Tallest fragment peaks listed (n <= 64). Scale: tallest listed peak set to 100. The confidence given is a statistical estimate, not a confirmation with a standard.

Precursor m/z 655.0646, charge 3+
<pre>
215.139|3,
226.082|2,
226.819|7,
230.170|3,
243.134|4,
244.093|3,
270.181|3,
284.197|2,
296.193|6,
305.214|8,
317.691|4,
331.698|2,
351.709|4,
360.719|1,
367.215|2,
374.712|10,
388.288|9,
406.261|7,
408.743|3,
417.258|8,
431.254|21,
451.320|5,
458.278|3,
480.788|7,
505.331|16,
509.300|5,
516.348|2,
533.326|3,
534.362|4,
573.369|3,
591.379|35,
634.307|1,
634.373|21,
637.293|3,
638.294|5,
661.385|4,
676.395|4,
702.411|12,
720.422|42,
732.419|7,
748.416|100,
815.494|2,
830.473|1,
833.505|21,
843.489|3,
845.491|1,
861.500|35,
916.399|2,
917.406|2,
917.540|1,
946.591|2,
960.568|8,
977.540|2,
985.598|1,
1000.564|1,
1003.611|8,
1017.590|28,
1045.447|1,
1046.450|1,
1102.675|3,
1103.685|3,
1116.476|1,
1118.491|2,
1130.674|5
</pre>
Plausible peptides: {"[TMTpro]-TVENIVGLIEGT[Dehydrated]K[TMTpro]": "90%"}
PTMs: a TMTpro tag on the N-terminus, dehydration on T12 and a TMTpro tag on K13 | Calculated monoisotopic mass: 1962.1647 Da | Explained intensity: 78% | Bond coverage: 12 of 12 | Precursor neutral mass: 1962.172 Da | Stretches of unproven order: none
Matched peaks: 215.139 = internal IE-CO; 226.082 = internal EN-H2O; 243.134 = internal IE; 244.093 = internal EN; 270.181 = internal IVG; 284.197 = internal GLI; 296.193 = y3^2; 305.214 = cleaved tag; 351.709 = y4-H2O^2; 406.261 = b1; 408.743 = y5-NH3^2; 417.258 = y5^2; 451.320 = y1; 505.331 = b2; 516.348 = y2-H2O; 534.362 = y2; 573.369 = y3-H2O; 591.379 = y3; 634.373 = b3; 702.411 = y4-H2O; 720.422 = y4; 748.416 = b4; 815.494 = y5-H2O; 833.505 = y5; 843.489 = b5-H2O; 861.500 = b5; 946.591 = y6; 960.568 = b6; 985.598 = y7-H2O; 1000.564 = b7-NH3; 1003.611 = y7; 1017.590 = b7; 1102.675 = y8; 1103.685 = y8 iso1; 1130.674 = b8

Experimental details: Digest: trypsin. Note that the instrument was Orbitrap Fusion Lumos.